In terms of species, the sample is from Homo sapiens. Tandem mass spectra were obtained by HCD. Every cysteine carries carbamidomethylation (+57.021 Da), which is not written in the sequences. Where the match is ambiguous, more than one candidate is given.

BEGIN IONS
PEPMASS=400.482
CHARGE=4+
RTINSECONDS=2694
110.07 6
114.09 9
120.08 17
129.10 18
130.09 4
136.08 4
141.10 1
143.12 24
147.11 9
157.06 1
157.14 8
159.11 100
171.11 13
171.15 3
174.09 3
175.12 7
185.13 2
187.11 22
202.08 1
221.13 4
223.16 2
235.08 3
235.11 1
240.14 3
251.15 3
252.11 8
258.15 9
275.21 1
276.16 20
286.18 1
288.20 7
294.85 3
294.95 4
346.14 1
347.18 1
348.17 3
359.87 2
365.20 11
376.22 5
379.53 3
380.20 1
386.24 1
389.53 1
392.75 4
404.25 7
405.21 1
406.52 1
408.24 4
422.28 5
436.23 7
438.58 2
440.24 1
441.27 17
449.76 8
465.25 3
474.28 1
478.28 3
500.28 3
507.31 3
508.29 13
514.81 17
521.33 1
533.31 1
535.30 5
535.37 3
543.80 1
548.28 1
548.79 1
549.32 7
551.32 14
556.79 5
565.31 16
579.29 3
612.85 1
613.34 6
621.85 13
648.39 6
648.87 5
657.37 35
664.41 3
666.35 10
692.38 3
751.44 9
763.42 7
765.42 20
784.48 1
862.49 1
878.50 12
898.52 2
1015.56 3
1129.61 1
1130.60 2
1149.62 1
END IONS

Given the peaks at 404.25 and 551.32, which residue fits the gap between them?
Subtraction gives 147.07, which matches the residue mass of phenylalanine (F) (147.07).

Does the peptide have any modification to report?
No.

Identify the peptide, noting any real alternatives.
SVVAINHIVDFKEK - firm

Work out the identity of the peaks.
147.11 -> y1+; 404.25 -> y3+; 551.32 -> y4+; 276.16 -> y4++; 666.35 -> y5+; 765.42 -> y6+; 878.50 -> y7+; 1015.56 -> y8+; 508.29 -> y8++; 1129.61 -> y9+; 565.31 -> y9++; 621.85 -> y10++; 657.37 -> y11++; 438.58 -> y11+++; 187.11 -> b2+; 286.18 -> b3+; 129.10 -> y1-H2O+; 130.09 -> y1-NH3+; 258.15 -> y2-H2O+; 386.24 -> y3-H2O+; 533.31 -> y4-H2O+; 556.79 -> y9-NH3++; 612.85 -> y10-H2O++; 613.34 -> y10-NH3++; 159.11 -> a2+; 143.12 -> internal-VA-CO; 157.14 -> internal-AI-CO; 171.11 -> internal-VA; 185.13 -> internal-AI; 223.16 -> internal-HI-CO; 251.15 -> internal-HI; 252.11 -> internal-NH; 365.20 -> internal-INH; 436.23 -> internal-AINH; 465.25 -> internal-HIVD; 478.28 -> internal-INHI; 110.07 -> immonium H; 120.08 -> immonium F

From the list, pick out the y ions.
y1, y3, y4, y5, y6, y7, y8, y9, y10 and y11.